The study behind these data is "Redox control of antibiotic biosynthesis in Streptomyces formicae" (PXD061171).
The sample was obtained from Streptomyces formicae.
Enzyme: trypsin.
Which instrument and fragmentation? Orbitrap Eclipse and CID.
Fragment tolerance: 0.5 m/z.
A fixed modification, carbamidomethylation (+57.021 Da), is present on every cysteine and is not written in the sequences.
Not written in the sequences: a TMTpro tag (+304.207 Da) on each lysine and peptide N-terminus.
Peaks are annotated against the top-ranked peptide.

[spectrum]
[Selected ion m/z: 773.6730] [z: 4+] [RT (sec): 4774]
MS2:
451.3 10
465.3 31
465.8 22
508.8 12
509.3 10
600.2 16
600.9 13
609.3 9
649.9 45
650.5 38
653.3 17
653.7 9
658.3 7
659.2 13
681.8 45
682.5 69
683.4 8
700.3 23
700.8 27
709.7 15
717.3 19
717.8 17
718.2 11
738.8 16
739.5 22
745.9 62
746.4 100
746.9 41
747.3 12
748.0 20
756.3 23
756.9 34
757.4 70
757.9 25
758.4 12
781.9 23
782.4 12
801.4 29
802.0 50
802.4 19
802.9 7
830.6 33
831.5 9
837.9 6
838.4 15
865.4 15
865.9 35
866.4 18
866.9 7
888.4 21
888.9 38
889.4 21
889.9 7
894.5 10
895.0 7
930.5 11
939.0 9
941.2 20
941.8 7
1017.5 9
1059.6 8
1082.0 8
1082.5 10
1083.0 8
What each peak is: y6 2+ 465.3 | y12 2+ 746.4 | y14 2+ +LA 837.9 | y15 2+ +T 888.9 | b6 930.5 | b7 +E 1059.6 | b13 2+ 802.0 | b15 2+ +GA 865.9 | b19 2+ or y19 2+ 1082.0
Rank 1: LNVAEVEGTVTLAGAGCESPAGKPR
P(correct): 99%
Mods: only the fixed ones; Chemical formula: C120[13C]14H225N33[15N]4O43S; Calculated mass: 3090.6629 Da; Intensity explained: 21%; Source protein: Putative secreted protein (KY5_1774c, A0A291Q5B0); Location: 219-243; Organism: Streptomyces formicae; Measured neutral mass: 3090.663 Da; Order not shown by the fragments: L1-V6, G8-V10, L12-A13, G14-A15, G16-S19, P20-R25